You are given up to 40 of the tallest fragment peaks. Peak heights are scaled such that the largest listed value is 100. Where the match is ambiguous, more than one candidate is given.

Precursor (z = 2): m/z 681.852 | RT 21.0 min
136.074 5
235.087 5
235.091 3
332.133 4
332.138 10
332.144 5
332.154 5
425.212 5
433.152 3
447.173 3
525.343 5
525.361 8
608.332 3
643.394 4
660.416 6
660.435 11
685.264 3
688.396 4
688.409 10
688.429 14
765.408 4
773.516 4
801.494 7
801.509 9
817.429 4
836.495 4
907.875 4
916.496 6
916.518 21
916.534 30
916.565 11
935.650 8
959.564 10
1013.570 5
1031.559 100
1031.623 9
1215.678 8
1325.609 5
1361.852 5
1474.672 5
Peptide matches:
- RVVLGYLDDPSE 99%
PTMs: none; Elemental formula: C60H95N15O21; Matched intensity: 44%; Bonds covered: 6 of 11; Observed mass: 1361.689 Da
Ions assigned:
Imm-Y	136.074
y2	235.091
y3	332.144
y4	447.173
b5	525.343
a6	660.416
b6	688.409
b7	801.494
b8	916.518
b9	1031.559

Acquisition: Origin (species): Homo sapiens. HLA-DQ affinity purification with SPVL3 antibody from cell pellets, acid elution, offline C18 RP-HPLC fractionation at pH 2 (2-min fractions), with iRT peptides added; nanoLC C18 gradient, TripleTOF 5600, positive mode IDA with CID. Sample details: run type: fraction series; material: HLA-homozygous B lymphoblastoid cells; medium: RPMI with 15% fetal bovine serum and sodium pyruvate; extract: HLA-DQ-bound peptides (SPVL3 antibody affinity eluate); fraction: RP-HPLC fraction 21. Undigested sample; no protease applied. The experiment used TripleTOF 5600 as its mass spectrometer.